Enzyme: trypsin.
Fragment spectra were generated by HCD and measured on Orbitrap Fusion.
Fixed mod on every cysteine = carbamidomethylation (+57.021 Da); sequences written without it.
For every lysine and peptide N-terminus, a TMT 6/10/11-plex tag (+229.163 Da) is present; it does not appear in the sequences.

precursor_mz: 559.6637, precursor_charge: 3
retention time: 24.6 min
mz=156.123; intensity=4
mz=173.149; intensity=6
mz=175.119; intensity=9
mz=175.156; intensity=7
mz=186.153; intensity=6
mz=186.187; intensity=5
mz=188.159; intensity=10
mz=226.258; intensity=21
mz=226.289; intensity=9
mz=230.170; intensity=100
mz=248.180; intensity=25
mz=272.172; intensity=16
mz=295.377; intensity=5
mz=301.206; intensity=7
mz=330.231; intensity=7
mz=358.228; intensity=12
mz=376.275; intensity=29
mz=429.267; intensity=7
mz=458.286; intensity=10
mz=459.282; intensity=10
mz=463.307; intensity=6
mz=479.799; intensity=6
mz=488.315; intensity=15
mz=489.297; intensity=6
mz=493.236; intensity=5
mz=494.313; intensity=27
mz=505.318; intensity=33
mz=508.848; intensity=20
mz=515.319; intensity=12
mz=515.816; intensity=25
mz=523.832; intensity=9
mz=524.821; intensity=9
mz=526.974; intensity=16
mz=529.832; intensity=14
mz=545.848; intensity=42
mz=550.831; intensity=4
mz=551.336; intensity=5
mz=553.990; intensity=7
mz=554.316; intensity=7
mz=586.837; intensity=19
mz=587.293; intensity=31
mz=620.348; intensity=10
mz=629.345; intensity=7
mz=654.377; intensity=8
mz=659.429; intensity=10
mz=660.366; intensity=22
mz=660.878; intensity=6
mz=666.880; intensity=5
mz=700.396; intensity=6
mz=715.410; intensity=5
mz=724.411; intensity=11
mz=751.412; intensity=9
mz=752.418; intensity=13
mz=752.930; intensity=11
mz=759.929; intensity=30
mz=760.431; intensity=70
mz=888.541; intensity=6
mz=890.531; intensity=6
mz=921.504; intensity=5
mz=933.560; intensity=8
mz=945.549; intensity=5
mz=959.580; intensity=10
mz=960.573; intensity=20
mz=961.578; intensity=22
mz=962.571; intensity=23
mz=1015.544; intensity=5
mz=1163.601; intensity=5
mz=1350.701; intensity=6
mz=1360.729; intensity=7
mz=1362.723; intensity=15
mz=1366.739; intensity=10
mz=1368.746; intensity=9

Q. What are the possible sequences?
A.
#1 QNDLKDEK | very high

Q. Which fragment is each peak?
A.
m/z 230.170: cleaved tag
m/z 330.231: a1
m/z 358.228: b1
m/z 376.275: y1
m/z 489.297: y4^2
m/z 505.318: y2
m/z 545.848: y5^2
m/z 553.990: p-NH3^3
m/z 586.837: b6^2
m/z 587.293: b3
m/z 620.348: y3
m/z 959.580: y4-H2O
m/z 960.573: y4-NH3
m/z 961.578: y4-NH3 M+1